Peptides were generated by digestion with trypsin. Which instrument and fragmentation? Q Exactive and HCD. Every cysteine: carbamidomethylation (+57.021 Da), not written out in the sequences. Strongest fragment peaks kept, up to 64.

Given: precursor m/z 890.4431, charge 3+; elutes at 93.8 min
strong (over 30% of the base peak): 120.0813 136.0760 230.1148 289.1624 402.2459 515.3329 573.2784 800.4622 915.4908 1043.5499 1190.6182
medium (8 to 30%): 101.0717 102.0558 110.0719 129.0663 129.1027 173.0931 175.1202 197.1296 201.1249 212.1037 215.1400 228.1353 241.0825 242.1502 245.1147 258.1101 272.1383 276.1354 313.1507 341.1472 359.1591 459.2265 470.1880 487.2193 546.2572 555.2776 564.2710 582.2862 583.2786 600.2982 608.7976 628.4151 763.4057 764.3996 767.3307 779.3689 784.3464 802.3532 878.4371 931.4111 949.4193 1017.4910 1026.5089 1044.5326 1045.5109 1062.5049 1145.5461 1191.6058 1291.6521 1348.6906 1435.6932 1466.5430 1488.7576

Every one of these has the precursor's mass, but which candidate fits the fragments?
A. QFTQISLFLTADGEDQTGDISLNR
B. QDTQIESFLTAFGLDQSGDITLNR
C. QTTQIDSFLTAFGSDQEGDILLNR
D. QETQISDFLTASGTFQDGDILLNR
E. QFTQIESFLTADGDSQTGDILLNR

Best fit: D
Matching the b and y ions to the spectrum gives 5 for A, 7 for B, 8 for C, 19 for D and 8 for E.

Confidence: near certain
Ion assignments: y1 at 175.1202; y2 at 289.1624; y3 at 402.2459; y4 at 515.3329; y5 at 628.4151; y7 at 800.4622; y8 at 915.4908; y9 at 1043.5499; y10 at 1190.6182; y11 at 1291.6521; y12 at 1348.6906; y13 at 1435.6932; b2 at 258.1101; b3 at 359.1591; b4 at 487.2193; b5 at 600.2982; b7 at 802.3532; b8 at 949.4193; b9 at 1062.5049; y2-17 at 272.1383; y9-17 at 1026.5089; y14-18 at 1488.7576; b2-17 at 241.0825; b3-18 at 341.1472; b4-17 at 470.1880; b5-18 at 582.2862; b5-17 at 583.2786; b7-18 at 784.3464; b8-18 at 931.4111; b10-18 at 1145.5461; a1 at 101.0717; a2 at 230.1148; internal TA at 173.0931; internal LT-18 at 197.1296; internal IS at 201.1249; internal LT at 215.1400; internal LN at 228.1353; internal QI at 242.1502; internal FQ at 276.1354; immonium E at 102.0558; immonium F at 120.0813